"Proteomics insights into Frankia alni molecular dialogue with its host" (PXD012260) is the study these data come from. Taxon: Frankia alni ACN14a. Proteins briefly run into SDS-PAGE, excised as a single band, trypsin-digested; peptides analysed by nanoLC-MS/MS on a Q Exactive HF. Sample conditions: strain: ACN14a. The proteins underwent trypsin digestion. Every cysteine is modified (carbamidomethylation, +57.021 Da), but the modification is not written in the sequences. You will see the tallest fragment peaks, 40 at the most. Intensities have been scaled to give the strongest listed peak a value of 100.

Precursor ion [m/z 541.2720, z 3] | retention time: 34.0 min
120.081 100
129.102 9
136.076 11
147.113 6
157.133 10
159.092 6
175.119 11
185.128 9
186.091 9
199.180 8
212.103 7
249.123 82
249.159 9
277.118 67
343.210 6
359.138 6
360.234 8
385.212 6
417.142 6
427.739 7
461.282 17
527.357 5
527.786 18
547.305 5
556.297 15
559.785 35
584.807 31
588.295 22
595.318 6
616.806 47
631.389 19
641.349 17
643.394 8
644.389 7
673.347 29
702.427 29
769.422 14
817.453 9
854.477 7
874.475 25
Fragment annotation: {"imm(F)": 120.08, "a2": 249.12, "b2": 277.12, "y13++": 616.81, "y11++": 559.79, "y13-CH4SO++": 584.81, "y14++": 673.35, "y7": 702.43, "y9": 874.48, "y12++": 588.30, "y6": 631.39, "y11-CH4SO++": 527.79, "y14-CH4SO++": 641.35, "y4": 461.28, "y12-CH4SO++": 556.30, "y8": 817.45, "y1-H2O": 129.10, "y3": 360.23, "GGP internal": 212.10, "GGPM[+15.9949] internal": 359.14, "PM[+15.9949]GD internal": 417.14, "y3-NH3": 343.21, "y1": 147.11}
Top hit: FEIGGPM[+15.9949]GDAGLTGRK
Est. probability: 99%
Alternative assignments: -
Modifications: oxidation on M7; Formula: C69H112N20O23S; Intensity explained: 81%; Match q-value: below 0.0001; Protein: S-adenosylmethionine synthase (metK, Q0RF87); Order not fixed by the main ion series: F1-E2, P6-M7, G11-L12, G14-R15